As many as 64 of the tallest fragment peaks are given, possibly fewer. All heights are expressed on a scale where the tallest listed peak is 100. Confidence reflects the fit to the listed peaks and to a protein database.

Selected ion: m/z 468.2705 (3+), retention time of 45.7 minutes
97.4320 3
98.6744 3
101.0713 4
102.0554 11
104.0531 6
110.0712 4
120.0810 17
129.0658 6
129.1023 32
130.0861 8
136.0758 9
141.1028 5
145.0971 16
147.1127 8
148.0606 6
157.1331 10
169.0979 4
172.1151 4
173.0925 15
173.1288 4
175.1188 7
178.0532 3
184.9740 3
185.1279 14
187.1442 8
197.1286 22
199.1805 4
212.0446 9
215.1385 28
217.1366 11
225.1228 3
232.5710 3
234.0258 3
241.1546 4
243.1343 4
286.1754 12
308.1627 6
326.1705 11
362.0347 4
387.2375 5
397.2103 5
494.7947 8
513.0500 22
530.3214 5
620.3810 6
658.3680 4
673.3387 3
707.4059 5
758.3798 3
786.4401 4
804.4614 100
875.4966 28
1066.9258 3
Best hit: EITALAPSTMKIK (very strong)
Formula: C62H111N15O19S
Precursor mass error: -0.3 ppm
Intensity explained: 65%
Bond coverage: 8 of 12
Precursor neutral mass: 1401.790 Da
Order not fixed by the main ion series: E1-I2, T9-I12
Interpreted peaks: a(1) at 102.0554 | immonium M at 104.0531 | y(1)-H2O at 129.1023 | y(1)-NH3 at 130.0861 | internal-AP-CO at 141.1028 | internal-TA-CO at 145.0971 | y(1) at 147.1127 | internal-AL-CO at 157.1331 | internal-AP at 169.0979 | internal-TA at 173.0925 | internal-AL at 185.1279 | a(2) at 215.1385 | b(2)-H2O at 225.1228 | b(2) at 243.1343 | internal-ITA at 286.1754 | b(3)-H2O at 326.1705 | b(4)-H2O at 397.2103 | y(9)++ at 494.7947 | y(10)++ at 530.3214 | y(5) at 620.3810 | y(6) at 707.4059 | y(7)-H2O at 786.4401 | y(7) at 804.4614 | y(8) at 875.4966

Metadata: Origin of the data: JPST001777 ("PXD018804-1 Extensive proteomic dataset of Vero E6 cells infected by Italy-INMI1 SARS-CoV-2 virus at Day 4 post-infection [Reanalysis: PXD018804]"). Infected Vero E6 cell proteins digested and analysed by shotgun LC-MS/MS on a Q Exactive HF; data reprocessed with MaxQuant. Sample conditions: organism: Chlorocebus sabaeus and SARS-CoV-2; strain: Vero E6 cells; virus isolate Italy-INMI1; material: cells; treatment: SARS-CoV-2 infection; dose: multiplicity of infection 0.01; time: 4 days post-infection. The digest was prepared with trypsin. Mass spectrometer: Q Exactive HF.